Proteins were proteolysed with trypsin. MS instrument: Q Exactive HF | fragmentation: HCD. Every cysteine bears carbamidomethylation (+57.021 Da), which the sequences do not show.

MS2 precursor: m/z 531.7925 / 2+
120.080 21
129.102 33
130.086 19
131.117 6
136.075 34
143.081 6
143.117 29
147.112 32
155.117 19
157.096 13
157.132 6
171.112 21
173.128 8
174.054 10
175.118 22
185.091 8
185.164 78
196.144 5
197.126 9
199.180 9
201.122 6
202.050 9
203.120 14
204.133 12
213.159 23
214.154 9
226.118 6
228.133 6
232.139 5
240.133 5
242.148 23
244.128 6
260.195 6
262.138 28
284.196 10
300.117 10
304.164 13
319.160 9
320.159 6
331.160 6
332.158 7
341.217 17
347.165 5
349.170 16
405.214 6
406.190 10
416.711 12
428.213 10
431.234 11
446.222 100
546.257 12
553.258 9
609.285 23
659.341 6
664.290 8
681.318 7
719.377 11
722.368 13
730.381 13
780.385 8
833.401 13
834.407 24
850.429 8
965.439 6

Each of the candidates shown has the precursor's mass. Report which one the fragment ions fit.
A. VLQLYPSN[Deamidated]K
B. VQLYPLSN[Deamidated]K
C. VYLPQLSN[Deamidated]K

A - VLQLYPSN[Deamidated]K. Looking at matched b and y ions, we get 9 for A, 6 for B and 3 for C.

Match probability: 99%
Peak identities:
ion	m/z
y1-H2O	129.102
y1-NH3	130.086
immonium Y	136.075
y1	147.112
int. PS-CO	157.096
int. PS	185.091
a2	185.164
b2	213.159
int. LQ-CO	214.154
int. LQ	242.148
y2-H2O	244.128
y2	262.138
int. PSN[Deamidated]	300.117
y3-H2O	331.160
b3	341.217
y3	349.170
int. QLY	405.214
y7-H2O++	416.711
y4-H2O	428.213
y4	446.222
y5	609.285
y6	722.368
y7-NH3	833.401
y7	850.429